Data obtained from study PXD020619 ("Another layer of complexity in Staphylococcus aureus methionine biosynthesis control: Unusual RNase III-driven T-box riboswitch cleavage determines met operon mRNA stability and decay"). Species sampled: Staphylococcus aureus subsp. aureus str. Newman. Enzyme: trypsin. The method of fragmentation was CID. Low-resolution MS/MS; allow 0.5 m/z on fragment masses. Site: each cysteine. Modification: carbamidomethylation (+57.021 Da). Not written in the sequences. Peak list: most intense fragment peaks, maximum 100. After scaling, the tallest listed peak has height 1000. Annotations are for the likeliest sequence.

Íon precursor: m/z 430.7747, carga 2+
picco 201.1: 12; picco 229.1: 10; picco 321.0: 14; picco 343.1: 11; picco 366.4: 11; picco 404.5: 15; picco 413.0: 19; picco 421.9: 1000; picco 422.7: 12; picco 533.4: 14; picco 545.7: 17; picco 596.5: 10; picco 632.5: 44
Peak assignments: 421.9 = precursor-H2O++; 632.5 = y5+
Best candidate: EVVELK[Label:13C(6)15N(2)]K[Label:13C(6)15N(2)]
Probability correct: 80%
Alternatives: none found